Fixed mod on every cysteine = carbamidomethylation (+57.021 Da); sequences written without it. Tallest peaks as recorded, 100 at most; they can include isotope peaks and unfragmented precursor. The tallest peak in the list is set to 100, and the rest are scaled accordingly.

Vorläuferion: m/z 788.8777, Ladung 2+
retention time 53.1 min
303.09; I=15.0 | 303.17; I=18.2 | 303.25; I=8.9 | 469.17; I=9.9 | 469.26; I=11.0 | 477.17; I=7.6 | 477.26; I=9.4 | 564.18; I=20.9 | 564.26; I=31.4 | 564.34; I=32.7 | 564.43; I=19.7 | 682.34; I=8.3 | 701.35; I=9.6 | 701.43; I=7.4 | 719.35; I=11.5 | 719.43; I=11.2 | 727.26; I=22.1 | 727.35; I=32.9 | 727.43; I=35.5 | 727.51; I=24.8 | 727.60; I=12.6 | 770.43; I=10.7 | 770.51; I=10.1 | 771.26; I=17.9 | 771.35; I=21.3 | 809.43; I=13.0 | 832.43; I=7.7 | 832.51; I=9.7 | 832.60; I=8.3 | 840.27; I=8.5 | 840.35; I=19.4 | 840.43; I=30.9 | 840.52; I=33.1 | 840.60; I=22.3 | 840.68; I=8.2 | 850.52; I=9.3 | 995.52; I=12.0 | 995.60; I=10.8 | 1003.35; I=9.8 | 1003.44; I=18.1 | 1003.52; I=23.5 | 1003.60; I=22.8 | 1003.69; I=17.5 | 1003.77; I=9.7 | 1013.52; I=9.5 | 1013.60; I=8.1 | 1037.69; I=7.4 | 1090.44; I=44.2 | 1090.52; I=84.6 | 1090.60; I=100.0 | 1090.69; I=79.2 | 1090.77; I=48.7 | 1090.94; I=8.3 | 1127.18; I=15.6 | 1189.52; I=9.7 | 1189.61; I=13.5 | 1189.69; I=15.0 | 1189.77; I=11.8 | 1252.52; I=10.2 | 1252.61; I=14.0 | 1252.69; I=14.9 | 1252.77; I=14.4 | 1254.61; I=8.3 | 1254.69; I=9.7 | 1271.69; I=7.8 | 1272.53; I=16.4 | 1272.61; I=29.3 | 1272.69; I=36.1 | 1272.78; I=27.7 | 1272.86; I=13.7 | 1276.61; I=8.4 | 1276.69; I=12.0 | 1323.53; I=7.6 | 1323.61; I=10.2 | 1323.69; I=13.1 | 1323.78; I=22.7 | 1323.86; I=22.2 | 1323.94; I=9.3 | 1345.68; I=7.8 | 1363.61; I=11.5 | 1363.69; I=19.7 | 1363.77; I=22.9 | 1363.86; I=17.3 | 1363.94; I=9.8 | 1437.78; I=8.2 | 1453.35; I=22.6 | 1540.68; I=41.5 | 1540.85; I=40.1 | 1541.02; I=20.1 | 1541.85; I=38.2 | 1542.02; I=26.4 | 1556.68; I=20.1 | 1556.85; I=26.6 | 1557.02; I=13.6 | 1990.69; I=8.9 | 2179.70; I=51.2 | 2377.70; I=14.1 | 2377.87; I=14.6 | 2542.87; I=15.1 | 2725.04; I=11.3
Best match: VNSSVSYLYSSNEK - probable, 90%
PTMs: none
Theoretical neutral mass: 1575.7417 Da
Precursor mass error: -0.5 ppm
Matched intensity: 19%
Bonds covered: 9 of 13
Source protein: Membrane protein (TS59_0639, A0AAE2EHA5)
Precursor neutral mass: 1575.741 Da
Peak assignments: 1090.60 = y9, 727.43 = y6, 840.52 = y7, 564.34 = y5, 1003.52 = y8, 1363.77 = y12, 1189.69 = y10, 1276.69 = y11, 995.52 = b9-H2O, 719.35 = b7-H2O, 469.26 = b5-H2O, 832.51 = b8-H2O, 1013.52 = b9, 477.26 = y4, 850.52 = b8, 682.34 = y12(2+), 1345.68 = y12-H2O

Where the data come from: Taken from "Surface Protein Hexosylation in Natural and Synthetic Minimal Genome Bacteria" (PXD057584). The study covers Mycoplasmoides genitalium G37 and Mycoplasma mycoides subsp. capri str. GM12. Sample conditions: strain: JCVI-Syn3A; material: membrane-enriched cell fraction; genotype: synthetic minimal genome; medium: SP4 medium with 3 mg/mL maltose; time: stationary phase; extract: trypsin/Lys-C digest, C18 cleanup. The protein sample was treated with trypsin for digestion. Data were collected on LTQ Orbitrap Velos Pro. Fragment tolerance: 0.5 m/z.